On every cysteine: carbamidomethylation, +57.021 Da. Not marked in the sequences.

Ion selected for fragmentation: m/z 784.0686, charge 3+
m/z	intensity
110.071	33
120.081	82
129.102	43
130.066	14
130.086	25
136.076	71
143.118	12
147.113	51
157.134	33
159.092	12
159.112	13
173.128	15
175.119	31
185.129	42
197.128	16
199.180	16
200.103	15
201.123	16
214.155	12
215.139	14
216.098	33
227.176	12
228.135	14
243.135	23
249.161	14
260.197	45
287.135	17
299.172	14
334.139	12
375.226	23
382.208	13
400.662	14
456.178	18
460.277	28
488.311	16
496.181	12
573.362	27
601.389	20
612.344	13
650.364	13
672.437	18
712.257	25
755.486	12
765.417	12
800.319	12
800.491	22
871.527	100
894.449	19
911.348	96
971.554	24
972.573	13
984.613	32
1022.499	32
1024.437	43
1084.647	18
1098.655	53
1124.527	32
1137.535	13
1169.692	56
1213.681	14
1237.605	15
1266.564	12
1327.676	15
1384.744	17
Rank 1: N[Deamidated]GGHETDAQILELNQQLLDLK 0.95
PTMs: deamidation on N1; Precursor error: +1.2 ppm; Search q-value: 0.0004; Protein: Microtubule-associated protein RP/EB family member 3 (MAPRE3, G1T892); Residues: 193-213; Observed mass: 2349.184 Da
Explained peaks:
110.071	33	imm. H
120.081	82	?
129.102	43	y1-H2O
130.066	14	?
130.086	25	y1-NH3
136.076	71	?
143.118	12	?
147.113	51	y1
157.134	33	?
159.092	12	?
159.112	13	?
173.128	15	?
175.119	31	?
185.129	42	?
197.128	16	?
199.180	16	?
200.103	15	?
201.123	16	?
214.155	12	?
215.139	14	?
216.098	33	?
227.176	12	?
228.135	14	?
243.135	23	?
249.161	14	?
260.197	45	y2
287.135	17	?
299.172	14	?
334.139	12	?
375.226	23	y3
382.208	13	?
400.662	14	?
456.178	18	b9++
460.277	28	?
488.311	16	y4
496.181	12	b5
573.362	27	?
601.389	20	y5
612.344	13	?
650.364	13	?
672.437	18	?
712.257	25	b7
755.486	12	?
765.417	12	?
800.319	12	?
800.491	22	?
871.527	100	?
894.449	19	?
911.348	96	b9
971.554	24	y8
972.573	13	?
984.613	32	?
1022.499	32	?
1024.437	43	b10
1084.647	18	y9
1098.655	53	?
1124.527	32	?
1137.535	13	b11
1169.692	56	?
1213.681	14	y10
1237.605	15	?
1266.564	12	b12
1327.676	15	?
1384.744	17	?

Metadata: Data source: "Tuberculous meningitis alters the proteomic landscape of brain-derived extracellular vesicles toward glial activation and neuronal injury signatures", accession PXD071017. In terms of species, the sample is from Oryctolagus cuniculus. Sample details: material: brain-derived extracellular vesicles. Proteins were proteolysed with trypsin. The instrument was Orbitrap Exploris 240.